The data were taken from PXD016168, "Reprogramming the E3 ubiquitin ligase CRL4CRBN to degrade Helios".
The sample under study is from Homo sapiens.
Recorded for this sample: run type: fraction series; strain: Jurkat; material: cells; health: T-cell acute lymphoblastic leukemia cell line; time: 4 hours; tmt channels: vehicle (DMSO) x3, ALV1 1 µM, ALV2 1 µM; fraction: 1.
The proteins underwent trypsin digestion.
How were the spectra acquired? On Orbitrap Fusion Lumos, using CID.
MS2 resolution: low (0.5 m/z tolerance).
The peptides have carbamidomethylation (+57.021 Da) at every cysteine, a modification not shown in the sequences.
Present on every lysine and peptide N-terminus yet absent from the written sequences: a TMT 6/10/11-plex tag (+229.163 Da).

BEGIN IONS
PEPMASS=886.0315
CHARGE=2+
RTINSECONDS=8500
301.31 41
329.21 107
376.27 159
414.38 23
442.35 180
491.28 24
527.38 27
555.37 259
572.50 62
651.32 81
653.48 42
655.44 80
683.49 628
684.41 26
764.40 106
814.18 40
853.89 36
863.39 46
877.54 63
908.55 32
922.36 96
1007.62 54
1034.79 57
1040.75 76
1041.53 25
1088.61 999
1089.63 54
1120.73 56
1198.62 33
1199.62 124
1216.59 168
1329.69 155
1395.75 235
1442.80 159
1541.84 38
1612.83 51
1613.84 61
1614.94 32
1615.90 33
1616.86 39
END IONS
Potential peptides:
  VLLQPQVLCDK (high)
Theoretical neutral mass: 1770.0479 Da | Precursor error: +0.3 ppm | Bonds covered: 9 of 10 | From protein: Focadhesin (FOCAD, Q5VW36) | Neutral mass: 1770.048 Da | Stretches of unproven order: P5-Q6
Annotated peaks: y1 at 376.27; y2 at 491.28; y3 at 651.32; y4 at 764.40; y5 at 863.39; y7 at 1088.61; y8 at 1216.59; y9 at 1329.69; y10 at 1442.80; b1 at 329.21; b2 at 442.35; b3 at 555.37; b4 at 683.49; b6 at 908.55; b7 at 1007.62; b8 at 1120.73; b10 at 1395.75; y8-H2O at 1198.62; y8-NH3 at 1199.62; a1 at 301.31; a2 at 414.38; a3 at 527.38; a4 at 655.44; b4 M+1 at 684.41; y7 M+1 at 1089.63